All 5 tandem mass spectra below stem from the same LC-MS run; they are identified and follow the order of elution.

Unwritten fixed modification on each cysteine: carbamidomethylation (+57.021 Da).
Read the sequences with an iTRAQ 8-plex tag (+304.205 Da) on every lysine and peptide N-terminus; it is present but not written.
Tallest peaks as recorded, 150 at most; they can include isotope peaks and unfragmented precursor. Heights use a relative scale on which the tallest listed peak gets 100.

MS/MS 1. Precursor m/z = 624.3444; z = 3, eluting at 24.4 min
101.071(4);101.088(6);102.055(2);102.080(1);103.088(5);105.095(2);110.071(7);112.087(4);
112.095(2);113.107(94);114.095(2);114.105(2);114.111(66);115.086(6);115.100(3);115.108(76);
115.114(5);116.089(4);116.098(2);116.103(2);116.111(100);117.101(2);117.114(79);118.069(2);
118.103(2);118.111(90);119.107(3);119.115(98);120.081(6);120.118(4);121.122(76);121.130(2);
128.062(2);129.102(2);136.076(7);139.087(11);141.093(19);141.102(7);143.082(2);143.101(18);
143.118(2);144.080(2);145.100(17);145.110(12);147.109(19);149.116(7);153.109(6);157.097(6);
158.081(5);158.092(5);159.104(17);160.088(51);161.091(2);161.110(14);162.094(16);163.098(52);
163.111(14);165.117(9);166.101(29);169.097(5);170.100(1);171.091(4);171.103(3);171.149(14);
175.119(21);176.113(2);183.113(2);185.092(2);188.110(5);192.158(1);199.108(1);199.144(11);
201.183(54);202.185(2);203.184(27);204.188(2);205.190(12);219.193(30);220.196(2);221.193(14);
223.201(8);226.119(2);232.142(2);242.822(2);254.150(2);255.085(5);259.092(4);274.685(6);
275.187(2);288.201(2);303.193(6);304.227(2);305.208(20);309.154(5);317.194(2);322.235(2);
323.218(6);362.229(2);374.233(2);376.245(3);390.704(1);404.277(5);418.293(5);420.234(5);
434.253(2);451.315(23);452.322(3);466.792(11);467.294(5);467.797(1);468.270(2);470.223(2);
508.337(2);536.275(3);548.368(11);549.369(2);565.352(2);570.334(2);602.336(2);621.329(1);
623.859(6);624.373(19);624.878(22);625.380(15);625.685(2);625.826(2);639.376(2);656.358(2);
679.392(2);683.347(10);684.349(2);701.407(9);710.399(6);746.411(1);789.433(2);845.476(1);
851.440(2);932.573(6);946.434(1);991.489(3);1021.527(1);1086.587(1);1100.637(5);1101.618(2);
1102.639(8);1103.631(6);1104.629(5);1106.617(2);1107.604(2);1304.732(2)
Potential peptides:
1) ACFPAGTVSGAPK | 0.90
Modifications: only the fixed ones
Chemical formula: C69[13C]14H135N21[15N]2O23S
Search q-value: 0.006
Observed mass: 1870.011 Da
Matched peaks:
113.11  reporter
114.11  reporter
114.11  reporter
115.11  reporter
115.11  reporter
116.10  reporter
116.11  reporter
117.10  reporter
117.11  reporter
118.10  reporter
118.11  reporter
119.11  reporter
119.12  reporter
120.12  reporter
121.12  reporter
274.69  y2 2+
275.19  y2 2+ M+1
305.21  tag ion
376.25  b1
451.32  y1
452.32  y1 M+1
536.28  b2
548.37  y2
549.37  y2 M+1
683.35  b3
684.35  b3 M+1
851.44  b5
991.49  b7-H2O

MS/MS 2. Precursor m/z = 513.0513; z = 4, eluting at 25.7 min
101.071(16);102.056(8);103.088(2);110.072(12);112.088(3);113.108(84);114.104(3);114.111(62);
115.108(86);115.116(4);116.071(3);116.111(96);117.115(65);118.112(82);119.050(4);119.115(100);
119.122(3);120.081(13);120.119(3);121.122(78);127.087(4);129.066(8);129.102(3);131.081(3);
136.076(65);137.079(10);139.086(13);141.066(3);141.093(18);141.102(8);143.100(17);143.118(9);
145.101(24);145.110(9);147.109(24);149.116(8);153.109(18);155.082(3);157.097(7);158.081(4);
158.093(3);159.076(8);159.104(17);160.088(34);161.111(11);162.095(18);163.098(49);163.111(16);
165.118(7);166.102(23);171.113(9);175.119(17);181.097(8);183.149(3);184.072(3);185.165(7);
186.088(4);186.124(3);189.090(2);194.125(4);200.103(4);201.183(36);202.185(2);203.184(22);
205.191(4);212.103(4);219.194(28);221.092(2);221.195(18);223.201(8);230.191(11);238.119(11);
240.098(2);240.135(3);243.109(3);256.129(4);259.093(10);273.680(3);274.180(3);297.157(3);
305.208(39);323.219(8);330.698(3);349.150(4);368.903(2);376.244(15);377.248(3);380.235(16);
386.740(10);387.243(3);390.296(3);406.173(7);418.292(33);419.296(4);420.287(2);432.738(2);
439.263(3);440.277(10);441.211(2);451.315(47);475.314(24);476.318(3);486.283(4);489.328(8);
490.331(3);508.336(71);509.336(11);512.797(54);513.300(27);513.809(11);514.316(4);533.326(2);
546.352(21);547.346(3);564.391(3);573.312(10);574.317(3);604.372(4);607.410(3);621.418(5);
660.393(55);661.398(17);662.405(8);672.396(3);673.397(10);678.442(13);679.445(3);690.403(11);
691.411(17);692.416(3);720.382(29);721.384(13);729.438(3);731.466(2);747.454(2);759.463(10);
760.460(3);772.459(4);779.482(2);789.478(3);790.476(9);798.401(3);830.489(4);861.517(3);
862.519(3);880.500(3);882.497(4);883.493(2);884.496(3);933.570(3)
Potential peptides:
1) LGANVASAQGPTGLGK | 0.99
Modifications: only the fixed ones
Chemical formula: C75[13C]14H153N25[15N]2O27
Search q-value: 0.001
Observed mass: 2048.176 Da
Matched peaks:
101.07  imm(Q)
113.11  reporter
114.10  reporter
114.11  reporter
115.11  reporter
115.12  reporter
116.11  reporter
117.12  reporter
118.11  reporter
119.12  reporter
119.12  reporter
120.12  reporter
121.12  reporter
238.12  int(GPT-H2O)
243.11  int(GAN)
256.13  int(GPT)
305.21  tag ion
390.30  a1
418.29  b1
419.30  b1 M+1
451.32  y1
475.31  b2
476.32  b2 M+1
508.34  y2
509.34  y2 M+1
546.35  b3
621.42  y3
660.39  b4
661.40  b4 M+1
662.41  b4 M+2
678.44  y4
679.45  y4 M+1
731.47  a5
759.46  b5
760.46  b5 M+1
779.48  y5
830.49  b6
933.57  y7

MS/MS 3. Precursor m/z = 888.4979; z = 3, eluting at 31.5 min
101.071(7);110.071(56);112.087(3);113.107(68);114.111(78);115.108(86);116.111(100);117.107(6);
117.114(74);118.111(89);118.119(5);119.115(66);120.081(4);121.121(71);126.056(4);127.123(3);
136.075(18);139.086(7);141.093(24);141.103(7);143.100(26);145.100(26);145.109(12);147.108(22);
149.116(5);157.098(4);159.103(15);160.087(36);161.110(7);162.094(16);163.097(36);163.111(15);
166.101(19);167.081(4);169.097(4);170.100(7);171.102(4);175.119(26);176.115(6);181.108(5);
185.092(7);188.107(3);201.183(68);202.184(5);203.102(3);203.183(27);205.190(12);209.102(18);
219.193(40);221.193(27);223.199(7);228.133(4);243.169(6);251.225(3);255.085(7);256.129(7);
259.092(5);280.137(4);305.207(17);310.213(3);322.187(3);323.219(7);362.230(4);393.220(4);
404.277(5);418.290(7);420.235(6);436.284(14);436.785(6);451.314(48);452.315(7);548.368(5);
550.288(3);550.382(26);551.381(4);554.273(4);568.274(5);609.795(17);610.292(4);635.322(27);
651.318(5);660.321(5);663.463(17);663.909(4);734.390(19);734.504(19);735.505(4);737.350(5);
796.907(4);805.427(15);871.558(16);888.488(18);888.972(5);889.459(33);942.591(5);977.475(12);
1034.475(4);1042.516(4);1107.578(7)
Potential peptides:
1) TNDVAGDGTTTATVLAHAIVK | 0.99
Modifications: only the fixed ones
Chemical formula: C101[13C]14H195N31[15N]2O38
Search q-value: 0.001
Observed mass: 2662.472 Da
Matched peaks:
110.07  imm(H)
113.11  reporter
114.11  reporter
115.11  reporter
116.11  reporter
117.11  reporter
117.11  reporter
118.11  reporter
118.12  reporter
119.12  reporter
121.12  reporter
228.13  int(VAG)
280.14  int(AHA)
322.19  int(LAH)
393.22  int(LAHA)
436.28  y5 2+
436.79  y5 2+ M+1
451.31  y1
452.32  y1 M+1
550.38  y2
551.38  y2 M+1
635.32  b3
663.46  y3
663.91  y10 2+
734.39  b4
734.50  y4
735.51  y4 M+1
805.43  b5
871.56  y5
888.49  precursor 3+
942.59  y6
977.48  b7

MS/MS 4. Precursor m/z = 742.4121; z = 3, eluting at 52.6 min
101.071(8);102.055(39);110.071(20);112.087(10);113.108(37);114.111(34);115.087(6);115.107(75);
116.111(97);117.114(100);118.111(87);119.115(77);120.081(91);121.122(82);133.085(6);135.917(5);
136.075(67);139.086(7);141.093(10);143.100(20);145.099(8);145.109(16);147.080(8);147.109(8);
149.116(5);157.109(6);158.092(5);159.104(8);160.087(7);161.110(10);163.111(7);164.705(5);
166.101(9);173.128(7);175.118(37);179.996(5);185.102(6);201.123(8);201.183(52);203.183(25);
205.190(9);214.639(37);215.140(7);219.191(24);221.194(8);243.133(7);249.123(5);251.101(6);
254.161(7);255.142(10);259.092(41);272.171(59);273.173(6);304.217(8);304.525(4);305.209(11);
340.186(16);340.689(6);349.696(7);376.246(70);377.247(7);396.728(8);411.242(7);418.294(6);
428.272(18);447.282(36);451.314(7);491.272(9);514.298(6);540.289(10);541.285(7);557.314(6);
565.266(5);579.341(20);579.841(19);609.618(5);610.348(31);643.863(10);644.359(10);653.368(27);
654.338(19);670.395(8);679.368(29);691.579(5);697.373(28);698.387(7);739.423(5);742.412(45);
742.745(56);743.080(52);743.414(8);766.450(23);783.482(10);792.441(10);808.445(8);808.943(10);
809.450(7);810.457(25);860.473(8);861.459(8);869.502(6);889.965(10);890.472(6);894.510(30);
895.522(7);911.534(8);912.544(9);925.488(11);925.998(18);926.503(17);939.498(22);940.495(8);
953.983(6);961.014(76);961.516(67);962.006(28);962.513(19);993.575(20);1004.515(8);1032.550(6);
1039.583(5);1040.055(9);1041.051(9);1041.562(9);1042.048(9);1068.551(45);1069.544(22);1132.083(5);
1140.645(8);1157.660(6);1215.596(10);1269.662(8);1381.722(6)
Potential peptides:
1) AAYSLEEFVQILERPR | 0.99
Modifications: only the fixed ones
Chemical formula: C94[13C]7H161N26[15N]O29
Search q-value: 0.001
Observed mass: 2224.214 Da
Matched peaks:
101.07  imm(Q)
102.06  imm(E)
112.09  imm(R-NH3)
113.11  reporter
114.11  reporter
115.11  reporter
116.11  reporter
117.11  reporter
118.11  reporter
119.12  reporter
121.12  reporter
136.08  imm(Y)
157.11  y1-H2O
158.09  y1-NH3
173.13  int(SL-CO)
175.12  y1
201.12  int(SL)
214.64  y3 2+
215.14  y3 2+ M+1
243.13  int(LE)
251.10  int(YS)
254.16  y2-H2O
255.14  y2-NH3
259.09  int(EE)
272.17  y2
273.17  y2 M+1
305.21  tag ion
376.25  b1
377.25  b1 M+1
411.24  y3-NH3
428.27  y3
447.28  b2
540.29  y4-NH3
557.31  y4
579.34  y9 2+
579.84  y9 2+ M+1
610.35  b3
643.86  y10 2+
644.36  y10 2+ M+1
653.37  y5-NH3
670.40  y5
679.37  b4-H2O
697.37  b4
742.41  precursor 3+
742.75  precursor 3+ M+1
743.08  precursor 3+ M+2
743.41  precursor 3+ M+3
766.45  y6-NH3
783.48  y6
792.44  b5-H2O
808.45  y13 2+
808.94  y13 2+ M+1
809.45  y13 2+ M+2
810.46  b5
889.97  y14 2+
890.47  y14 2+ M+1
894.51  y7-NH3
911.53  y7
912.54  y7 M+1
925.49  y15 2+
926.00  y15 2+ M+1
926.50  y15 2+ M+2
939.50  b6
940.50  b6 M+1
993.58  y8-NH3
1068.55  b7
1140.65  y9-NH3
1157.66  y9
1215.60  b8
1269.66  y10-NH3

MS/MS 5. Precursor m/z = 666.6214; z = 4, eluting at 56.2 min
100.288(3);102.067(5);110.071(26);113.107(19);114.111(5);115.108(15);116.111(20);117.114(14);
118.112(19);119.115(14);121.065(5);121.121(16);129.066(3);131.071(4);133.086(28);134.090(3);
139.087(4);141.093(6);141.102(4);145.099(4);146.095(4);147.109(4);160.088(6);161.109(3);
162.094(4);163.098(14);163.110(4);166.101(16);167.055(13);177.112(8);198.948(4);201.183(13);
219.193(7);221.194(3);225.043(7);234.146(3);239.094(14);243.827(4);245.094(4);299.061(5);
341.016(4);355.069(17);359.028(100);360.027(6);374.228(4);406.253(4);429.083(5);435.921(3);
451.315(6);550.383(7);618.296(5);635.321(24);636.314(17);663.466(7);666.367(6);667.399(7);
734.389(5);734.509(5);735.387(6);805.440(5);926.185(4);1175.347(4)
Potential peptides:
1) TNDVAGDGTTTATVLAHAIVK | 0.90
Modifications: only the fixed ones
Chemical formula: C101[13C]14H195N31[15N]2O38
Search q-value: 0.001
Observed mass: 2662.456 Da
Matched peaks:
110.07  imm(H)
113.11  reporter
114.11  reporter
115.11  reporter
116.11  reporter
117.11  reporter
118.11  reporter
119.12  reporter
121.12  reporter
406.25  b1
451.32  y1
550.38  y2
618.30  b3-NH3
635.32  b3
663.47  y3
734.39  b4
734.51  y4
805.44  b5

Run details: Taxon: Microcystis aeruginosa. Sample details: strain: FACHB-905; material: cells; medium: BG-11 with varied phosphorus; time: 7 days; mixed conditions: phosphorus 5.4 mg/L (2 replicates), 0.054 mg/L (3 replicates), 0 mg/L (3 replicates); fraction: SCX fraction 10. Enzyme used for proteolysis: trypsin. The instrument was Q Exactive HF, and the fragmentation method was HCD.